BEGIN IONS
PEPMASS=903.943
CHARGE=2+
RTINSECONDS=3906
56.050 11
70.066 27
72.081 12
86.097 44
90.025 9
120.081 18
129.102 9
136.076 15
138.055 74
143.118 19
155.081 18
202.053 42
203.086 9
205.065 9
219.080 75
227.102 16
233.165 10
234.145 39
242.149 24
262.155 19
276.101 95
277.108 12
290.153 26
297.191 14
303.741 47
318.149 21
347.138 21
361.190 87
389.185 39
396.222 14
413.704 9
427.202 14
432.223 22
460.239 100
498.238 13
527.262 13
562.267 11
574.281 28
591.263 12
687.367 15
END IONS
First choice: AM[+15.9949]GIAMFGPIDINPESK 0.99
Modified residues: oxidation on M2; Calculated monoisotopic mass: 1805.8692 Da; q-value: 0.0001; Protein: Fructokinase (FTRO_0070900, A0A3F3H2T3); Protein positions: 55-71; Organism: Fructobacillus tropaeoli; Neutral mass: 1805.871 Da; Order taken from the database: A1-M2, A5-M6, F7-D11, P14-E15, S16-K17
Explained peaks: 70.066 [immonium P] | 86.097 [immonium L/I] | 120.081 [immonium F] | 129.102 [y1-H2O] | 155.081 [b2-CH4SO] | 203.086 [internal AM] | 205.065 [internal M[+15.9949]G] | 219.080 [b2] | 227.102 [internal PE] | 234.145 [y2] | 242.149 [internal GIA] | 276.101 [b3] | 318.149 [internal M[+15.9949]GI] | 361.190 [a4] | 389.185 [b4] | 396.222 [b5-CH4SO] | 460.239 [y4] | 527.262 [b6-CH4SO] | 574.281 [y5] | 591.263 [b6] | 687.367 [y6]

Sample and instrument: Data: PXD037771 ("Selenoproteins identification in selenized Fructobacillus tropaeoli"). The biological source of the sample is Fructobacillus tropaeoli. Recorded for this sample: strain: CRL 2034; material: cell-free extract; medium: MRSf; time: 24 h growth; extract: size-exclusion chromatography selenium peak fraction, trypsin digest. Cleaved with trypsin. Instrument = Q Exactive HF; fragmentation = HCD.